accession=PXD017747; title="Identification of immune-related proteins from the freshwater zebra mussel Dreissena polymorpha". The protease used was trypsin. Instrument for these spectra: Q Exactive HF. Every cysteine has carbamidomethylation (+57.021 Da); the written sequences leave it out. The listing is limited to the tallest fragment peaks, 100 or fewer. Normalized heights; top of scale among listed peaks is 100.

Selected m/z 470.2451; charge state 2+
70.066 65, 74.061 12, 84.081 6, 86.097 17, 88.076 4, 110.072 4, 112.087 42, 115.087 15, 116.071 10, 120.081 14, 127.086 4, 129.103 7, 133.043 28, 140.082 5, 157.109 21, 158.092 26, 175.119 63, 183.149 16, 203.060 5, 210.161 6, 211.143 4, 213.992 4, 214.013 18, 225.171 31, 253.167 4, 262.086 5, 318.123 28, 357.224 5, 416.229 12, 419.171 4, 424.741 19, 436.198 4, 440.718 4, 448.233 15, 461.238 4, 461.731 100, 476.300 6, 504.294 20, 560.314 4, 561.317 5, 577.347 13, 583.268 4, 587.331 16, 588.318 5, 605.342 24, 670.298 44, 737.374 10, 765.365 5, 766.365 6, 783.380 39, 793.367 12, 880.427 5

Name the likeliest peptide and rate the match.
RLSFTCR
Confidence: 99%

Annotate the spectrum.
175.119 → y1
436.198 → y3
583.268 → y4
670.298 → y5
783.380 → y6
357.224 → b3
504.294 → b4
605.342 → b5
765.365 → b6
157.109 → y1-H2O
158.092 → y1-NH3
318.123 → y2-NH3
419.171 → y3-NH3
253.167 → b2-NH3
587.331 → b5-H2O
588.318 → b5-NH3
476.300 → a4
577.347 → a5
737.374 → a6
461.238 → precursor-H2O^2
461.731 → precursor-NH3^2
262.086 → int TC
74.061 → imm. T
86.097 → imm. L/I
112.087 → imm. R-NH3
120.081 → imm. F
133.043 → imm. C(cam)